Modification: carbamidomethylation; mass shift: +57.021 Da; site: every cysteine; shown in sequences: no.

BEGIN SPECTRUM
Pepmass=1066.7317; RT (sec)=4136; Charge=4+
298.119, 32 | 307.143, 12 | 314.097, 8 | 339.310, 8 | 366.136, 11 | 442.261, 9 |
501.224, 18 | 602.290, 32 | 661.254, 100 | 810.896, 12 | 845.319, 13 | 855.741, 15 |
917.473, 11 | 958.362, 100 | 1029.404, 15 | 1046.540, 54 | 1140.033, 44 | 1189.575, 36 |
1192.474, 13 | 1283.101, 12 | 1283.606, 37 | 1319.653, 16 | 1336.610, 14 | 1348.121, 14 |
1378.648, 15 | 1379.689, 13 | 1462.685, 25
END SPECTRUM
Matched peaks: 307.143 y2, 442.261 b4, 501.224 y4, 661.254 y5, 810.896 b14(2+), 1140.033 b20(2+), 1189.575 b21(2+), 1378.648 b12
Proposed sequence: KDVVELTDDTFDKNVLDSEDVWM[Oxidation]VEFYAPWCGHCK, tentative, 60% or none of these, tentative, 40%

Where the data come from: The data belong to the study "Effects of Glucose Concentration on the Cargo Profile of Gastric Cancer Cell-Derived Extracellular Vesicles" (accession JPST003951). The sample originates from Mus musculus. Sample conditions: strain: GAN-KP gastric cancer cells; material: extracellular vesicles from conditioned medium. Peptides were produced with trypsin as the protease. Spectrometer: Q Exactive.